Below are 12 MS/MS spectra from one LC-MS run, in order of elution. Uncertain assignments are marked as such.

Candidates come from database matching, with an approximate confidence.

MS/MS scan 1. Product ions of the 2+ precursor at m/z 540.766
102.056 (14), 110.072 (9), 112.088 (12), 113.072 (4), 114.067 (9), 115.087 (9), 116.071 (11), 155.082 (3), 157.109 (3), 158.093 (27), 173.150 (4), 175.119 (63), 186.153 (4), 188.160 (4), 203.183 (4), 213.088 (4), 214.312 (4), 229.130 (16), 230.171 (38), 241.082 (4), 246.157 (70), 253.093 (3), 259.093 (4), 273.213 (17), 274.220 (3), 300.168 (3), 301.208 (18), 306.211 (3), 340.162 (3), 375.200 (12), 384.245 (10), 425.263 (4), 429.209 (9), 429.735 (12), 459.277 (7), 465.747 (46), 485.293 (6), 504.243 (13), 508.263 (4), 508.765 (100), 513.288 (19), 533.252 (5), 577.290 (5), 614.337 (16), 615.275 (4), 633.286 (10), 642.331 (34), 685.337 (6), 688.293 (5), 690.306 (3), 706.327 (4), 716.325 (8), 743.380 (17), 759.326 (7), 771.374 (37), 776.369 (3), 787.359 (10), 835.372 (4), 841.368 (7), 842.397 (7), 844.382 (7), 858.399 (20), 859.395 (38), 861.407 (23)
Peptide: [TMT6plex]-AM[Oxidation]EEEAR
ID confidence: fairly high, 90%
Molecular formula: C40[13C]4H74N11[15N]O17S
Theoretical neutral mass: 1079.5120 Da
Share of listed intensity explained: 60%
Peak labels:
102.056 14 imm. E
110.072 9 ?
112.088 12 imm. R-NH3
113.072 4 ?
114.067 9 ?
115.087 9 ?
116.071 11 ?
155.082 3 ?
157.109 3 y1-H2O
158.093 27 y1-NH3
173.150 4 ?
175.119 63 y1
186.153 4 ?
188.160 4 ?
203.183 4 ?
213.088 4 ?
214.312 4 ?
229.130 16 y2-NH3
230.171 38 cleaved tag
241.082 4 ?
246.157 70 y2
253.093 3 ?
259.093 4 ?
273.213 17 a1
274.220 3 ?
300.168 3 ?
301.208 18 b1
306.211 3 ?
340.162 3 ?
375.200 12 y3
384.245 10 b2-CH4SO
425.263 4 ?
429.209 9 ?
429.735 12 ?
459.277 7 ?
465.747 46 ?
485.293 6 ?
504.243 13 y4
508.263 4 ?
508.765 100 p-CH4SO++
513.288 19 b3-CH4SO
533.252 5 ?
577.290 5 b3
614.337 16 ?
615.275 4 y5-H2O
633.286 10 y5
642.331 34 b4-CH4SO
685.337 6 ?
688.293 5 ?
690.306 3 ?
706.327 4 b4
716.325 8 y6-CH4SO
743.380 17 ?
759.326 7 ?
771.374 37 b5-CH4SO
776.369 3 ?
787.359 10 ?
835.372 4 b5
841.368 7 ?
842.397 7 ?
844.382 7 ?
858.399 20 ?
859.395 38 ?
861.407 23 ?

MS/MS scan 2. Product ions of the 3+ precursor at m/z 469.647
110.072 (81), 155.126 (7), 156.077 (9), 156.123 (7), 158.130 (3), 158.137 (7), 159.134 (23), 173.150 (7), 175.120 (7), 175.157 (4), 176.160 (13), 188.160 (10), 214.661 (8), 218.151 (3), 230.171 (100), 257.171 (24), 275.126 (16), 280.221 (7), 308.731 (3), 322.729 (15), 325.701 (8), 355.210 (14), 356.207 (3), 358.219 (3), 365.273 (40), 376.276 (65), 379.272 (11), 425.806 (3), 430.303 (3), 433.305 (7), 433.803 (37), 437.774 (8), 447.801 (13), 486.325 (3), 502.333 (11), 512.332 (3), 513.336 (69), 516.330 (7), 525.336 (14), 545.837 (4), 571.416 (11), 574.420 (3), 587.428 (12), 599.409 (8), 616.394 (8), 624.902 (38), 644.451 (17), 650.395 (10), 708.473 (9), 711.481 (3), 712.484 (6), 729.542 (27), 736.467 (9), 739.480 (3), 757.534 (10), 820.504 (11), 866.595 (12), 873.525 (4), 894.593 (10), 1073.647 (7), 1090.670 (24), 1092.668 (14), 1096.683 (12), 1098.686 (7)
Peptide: no peptide assigned

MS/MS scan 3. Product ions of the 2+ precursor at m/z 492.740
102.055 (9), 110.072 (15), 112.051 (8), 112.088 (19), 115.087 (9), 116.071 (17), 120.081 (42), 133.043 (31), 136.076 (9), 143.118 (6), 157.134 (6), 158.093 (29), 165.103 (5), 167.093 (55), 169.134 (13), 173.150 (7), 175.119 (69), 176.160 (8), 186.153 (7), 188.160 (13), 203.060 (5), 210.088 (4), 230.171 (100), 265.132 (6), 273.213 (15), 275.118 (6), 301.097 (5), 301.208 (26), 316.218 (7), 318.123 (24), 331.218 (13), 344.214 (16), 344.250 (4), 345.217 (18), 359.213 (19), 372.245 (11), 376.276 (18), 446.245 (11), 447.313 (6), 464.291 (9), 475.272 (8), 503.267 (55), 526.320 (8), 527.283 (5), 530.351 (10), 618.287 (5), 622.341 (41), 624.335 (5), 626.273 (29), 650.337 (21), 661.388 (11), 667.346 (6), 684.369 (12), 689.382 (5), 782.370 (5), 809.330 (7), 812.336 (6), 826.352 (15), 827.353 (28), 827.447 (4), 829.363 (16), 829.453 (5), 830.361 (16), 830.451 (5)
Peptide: no reliable match

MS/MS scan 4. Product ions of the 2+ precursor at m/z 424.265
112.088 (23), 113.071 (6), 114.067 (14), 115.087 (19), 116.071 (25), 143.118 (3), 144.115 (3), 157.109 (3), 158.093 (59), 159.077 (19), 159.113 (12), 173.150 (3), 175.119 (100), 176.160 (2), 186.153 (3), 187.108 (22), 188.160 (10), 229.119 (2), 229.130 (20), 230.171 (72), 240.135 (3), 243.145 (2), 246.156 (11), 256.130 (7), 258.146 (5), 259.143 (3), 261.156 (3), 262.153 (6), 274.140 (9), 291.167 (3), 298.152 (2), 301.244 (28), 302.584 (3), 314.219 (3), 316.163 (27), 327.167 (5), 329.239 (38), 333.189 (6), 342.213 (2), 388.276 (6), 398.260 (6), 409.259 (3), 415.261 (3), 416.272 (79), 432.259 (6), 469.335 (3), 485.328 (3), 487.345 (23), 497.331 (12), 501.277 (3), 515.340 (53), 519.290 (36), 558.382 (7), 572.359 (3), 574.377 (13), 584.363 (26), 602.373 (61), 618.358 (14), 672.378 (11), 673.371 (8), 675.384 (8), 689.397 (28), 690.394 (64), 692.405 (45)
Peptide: no reliable match

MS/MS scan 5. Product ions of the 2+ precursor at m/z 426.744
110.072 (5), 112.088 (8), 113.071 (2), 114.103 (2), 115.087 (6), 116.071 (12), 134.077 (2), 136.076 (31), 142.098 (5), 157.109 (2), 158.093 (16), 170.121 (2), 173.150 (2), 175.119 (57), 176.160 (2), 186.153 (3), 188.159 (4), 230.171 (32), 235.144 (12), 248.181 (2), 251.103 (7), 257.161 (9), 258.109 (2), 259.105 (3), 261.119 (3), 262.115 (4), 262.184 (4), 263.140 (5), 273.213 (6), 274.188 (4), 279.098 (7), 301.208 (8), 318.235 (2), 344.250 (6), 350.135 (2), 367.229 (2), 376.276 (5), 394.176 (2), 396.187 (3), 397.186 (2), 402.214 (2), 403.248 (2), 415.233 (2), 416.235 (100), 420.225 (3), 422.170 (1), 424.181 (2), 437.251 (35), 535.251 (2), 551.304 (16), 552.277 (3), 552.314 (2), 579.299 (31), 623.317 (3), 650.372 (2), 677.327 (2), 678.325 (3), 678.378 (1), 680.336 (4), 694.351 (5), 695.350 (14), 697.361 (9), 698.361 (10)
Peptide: no peptide assigned

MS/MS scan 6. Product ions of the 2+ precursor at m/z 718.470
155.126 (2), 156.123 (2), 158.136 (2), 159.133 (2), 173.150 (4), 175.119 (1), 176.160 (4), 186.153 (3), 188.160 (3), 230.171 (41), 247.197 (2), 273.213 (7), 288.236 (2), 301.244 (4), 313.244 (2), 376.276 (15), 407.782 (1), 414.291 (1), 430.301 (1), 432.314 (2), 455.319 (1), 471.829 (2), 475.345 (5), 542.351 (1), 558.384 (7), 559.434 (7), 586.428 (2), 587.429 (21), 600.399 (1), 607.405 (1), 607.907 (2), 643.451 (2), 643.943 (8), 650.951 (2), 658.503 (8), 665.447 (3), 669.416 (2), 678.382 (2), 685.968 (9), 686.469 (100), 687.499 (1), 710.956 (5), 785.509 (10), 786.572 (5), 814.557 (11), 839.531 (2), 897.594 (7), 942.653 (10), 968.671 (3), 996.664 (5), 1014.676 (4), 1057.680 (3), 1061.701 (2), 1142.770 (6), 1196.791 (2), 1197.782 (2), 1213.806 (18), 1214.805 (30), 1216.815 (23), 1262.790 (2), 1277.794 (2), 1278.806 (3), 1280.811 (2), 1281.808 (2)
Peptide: no confident match

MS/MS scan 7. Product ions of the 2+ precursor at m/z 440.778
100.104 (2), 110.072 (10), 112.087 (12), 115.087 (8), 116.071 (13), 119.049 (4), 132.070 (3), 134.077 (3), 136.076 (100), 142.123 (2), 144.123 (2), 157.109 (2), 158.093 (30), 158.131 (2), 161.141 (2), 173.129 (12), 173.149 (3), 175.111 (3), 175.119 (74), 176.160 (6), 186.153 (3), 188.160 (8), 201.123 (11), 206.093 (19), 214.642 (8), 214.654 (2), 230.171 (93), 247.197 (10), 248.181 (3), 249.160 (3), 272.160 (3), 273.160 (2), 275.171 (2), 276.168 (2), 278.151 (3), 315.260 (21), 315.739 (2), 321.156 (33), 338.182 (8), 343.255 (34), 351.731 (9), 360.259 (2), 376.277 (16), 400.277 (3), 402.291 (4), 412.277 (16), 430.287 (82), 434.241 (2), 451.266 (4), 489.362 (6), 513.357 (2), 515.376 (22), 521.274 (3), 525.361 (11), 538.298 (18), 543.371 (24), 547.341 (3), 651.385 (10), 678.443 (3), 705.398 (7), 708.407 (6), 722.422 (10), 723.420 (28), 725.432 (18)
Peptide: none found

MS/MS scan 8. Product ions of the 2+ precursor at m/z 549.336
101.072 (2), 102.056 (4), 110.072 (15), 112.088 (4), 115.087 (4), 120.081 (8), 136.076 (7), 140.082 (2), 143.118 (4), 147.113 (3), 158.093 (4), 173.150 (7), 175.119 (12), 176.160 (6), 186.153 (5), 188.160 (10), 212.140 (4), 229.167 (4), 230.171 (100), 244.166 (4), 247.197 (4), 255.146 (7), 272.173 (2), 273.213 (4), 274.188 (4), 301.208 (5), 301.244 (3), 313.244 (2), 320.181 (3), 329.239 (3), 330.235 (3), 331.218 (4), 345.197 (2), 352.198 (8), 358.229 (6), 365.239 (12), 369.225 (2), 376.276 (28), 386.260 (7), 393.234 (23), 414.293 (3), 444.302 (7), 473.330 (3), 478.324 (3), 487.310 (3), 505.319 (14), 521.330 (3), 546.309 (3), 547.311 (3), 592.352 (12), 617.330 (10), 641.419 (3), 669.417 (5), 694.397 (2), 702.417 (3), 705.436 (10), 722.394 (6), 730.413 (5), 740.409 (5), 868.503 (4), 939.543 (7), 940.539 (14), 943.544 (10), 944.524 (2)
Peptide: no reliable match

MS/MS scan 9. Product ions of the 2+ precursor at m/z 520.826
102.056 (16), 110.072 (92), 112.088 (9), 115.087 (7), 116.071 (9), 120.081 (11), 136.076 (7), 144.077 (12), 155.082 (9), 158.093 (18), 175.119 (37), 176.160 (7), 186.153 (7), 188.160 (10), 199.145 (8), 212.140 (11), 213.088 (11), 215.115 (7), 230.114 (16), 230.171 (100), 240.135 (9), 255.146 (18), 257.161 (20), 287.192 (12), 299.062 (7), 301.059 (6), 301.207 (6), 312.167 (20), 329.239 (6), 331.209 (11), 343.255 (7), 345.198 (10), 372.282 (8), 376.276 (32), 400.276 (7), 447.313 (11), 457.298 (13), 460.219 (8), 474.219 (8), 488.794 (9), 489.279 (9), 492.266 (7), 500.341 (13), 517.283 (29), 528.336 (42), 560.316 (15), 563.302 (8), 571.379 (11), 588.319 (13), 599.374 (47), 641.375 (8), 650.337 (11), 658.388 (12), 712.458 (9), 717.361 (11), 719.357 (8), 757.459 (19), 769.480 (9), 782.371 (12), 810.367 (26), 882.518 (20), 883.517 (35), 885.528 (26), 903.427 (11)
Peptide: [TMT6plex]-LGAQLGPR
ID confidence: medium, 75%
Lower-ranked matches: [TMT6plex]-GLAGAPGLR, very low, 5%
The fragments do not clearly separate these candidates.
Peak labels under the best match:
102.056 16 ?
110.072 92 ?
112.088 9 imm. R-NH3
115.087 7 ?
116.071 9 ?
120.081 11 ?
136.076 7 ?
144.077 12 ?
155.082 9 ?
158.093 18 y1-NH3
175.119 37 y1
176.160 7 ?
186.153 7 ?
188.160 10 ?
199.145 8 ?
212.140 11 ?
213.088 11 ?
215.115 7 ?
230.114 16 ?
230.171 100 cleaved tag
240.135 9 ?
255.146 18 y2-NH3
257.161 20 ?
287.192 12 ?
299.062 7 ?
301.059 6 ?
301.207 6 ?
312.167 20 y3-NH3
329.239 6 ?
331.209 11 ?
343.255 7 b1
345.198 10 ?
372.282 8 a2
376.276 32 ?
400.276 7 b2
447.313 11 ?
457.298 13 ?
460.219 8 ?
474.219 8 ?
488.794 9 ?
489.279 9 ?
492.266 7 ?
500.341 13 ?
517.283 29 ?
528.336 42 ?
560.316 15 ?
563.302 8 ?
571.379 11 a4
588.319 13 ?
599.374 47 b4
641.375 8 y6
650.337 11 ?
658.388 12 ?
712.458 9 b5
717.361 11 ?
719.357 8 ?
757.459 19 ?
769.480 9 b6
782.371 12 ?
810.367 26 ?
882.518 20 ?
883.517 35 ?
885.528 26 ?
903.427 11 ?
Likely also present: [TMT6plex]-ATDAEADVASLNR (3+), giving y4 489.279, b3 517.283, y5 560.316, b4 588.319, b5 717.361, b7 903.427

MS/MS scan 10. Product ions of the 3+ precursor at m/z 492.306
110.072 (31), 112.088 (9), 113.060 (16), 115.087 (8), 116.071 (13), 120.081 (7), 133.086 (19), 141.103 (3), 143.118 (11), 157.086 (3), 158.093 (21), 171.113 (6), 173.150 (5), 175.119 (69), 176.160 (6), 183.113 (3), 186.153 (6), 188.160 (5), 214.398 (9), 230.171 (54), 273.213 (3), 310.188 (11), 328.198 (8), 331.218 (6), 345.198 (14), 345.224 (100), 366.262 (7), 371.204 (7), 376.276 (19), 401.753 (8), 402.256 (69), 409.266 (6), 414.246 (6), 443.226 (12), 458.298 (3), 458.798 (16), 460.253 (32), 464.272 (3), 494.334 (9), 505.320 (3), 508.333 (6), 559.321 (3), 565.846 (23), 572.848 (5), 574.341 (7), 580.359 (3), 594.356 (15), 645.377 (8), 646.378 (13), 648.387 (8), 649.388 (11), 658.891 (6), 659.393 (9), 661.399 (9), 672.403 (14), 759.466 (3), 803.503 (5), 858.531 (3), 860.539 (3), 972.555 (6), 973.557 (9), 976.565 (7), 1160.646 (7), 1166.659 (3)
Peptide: no confident match

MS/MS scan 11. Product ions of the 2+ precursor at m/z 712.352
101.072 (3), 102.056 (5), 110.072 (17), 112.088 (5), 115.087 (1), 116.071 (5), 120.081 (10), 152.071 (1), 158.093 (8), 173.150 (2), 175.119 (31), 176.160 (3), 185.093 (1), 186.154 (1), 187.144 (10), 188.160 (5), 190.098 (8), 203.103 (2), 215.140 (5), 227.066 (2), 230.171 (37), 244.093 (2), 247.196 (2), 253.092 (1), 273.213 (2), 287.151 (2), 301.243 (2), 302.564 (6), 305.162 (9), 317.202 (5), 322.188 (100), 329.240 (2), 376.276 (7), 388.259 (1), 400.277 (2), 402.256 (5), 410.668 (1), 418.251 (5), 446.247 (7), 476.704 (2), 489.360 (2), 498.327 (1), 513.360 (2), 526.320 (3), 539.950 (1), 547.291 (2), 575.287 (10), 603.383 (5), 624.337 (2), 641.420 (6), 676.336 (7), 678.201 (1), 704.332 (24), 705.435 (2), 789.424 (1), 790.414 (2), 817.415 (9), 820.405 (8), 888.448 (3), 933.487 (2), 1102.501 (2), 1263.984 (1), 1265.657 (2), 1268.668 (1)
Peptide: none found

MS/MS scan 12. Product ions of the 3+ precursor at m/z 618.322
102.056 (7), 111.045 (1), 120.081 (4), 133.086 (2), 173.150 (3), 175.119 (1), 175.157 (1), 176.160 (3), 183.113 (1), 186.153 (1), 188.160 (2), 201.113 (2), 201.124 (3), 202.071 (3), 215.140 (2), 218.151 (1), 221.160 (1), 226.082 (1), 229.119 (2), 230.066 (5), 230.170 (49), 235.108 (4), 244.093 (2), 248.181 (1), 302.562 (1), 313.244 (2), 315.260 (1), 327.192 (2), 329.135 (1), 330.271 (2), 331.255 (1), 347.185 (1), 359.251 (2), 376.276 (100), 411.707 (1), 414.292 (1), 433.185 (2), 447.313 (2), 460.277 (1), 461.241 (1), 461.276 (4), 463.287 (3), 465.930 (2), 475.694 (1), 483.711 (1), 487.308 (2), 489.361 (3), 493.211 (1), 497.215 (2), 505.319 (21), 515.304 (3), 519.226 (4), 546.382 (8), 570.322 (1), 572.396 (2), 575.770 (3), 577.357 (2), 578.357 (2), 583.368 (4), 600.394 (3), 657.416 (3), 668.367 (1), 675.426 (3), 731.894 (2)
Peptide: unidentified

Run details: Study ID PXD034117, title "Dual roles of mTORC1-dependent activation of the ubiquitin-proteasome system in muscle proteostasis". The sample analysed here came from Mus musculus. Conditions of this sample: material: skeletal muscle. Digestion enzyme: trypsin. Measurements were performed with Q Exactive HF as the instrument.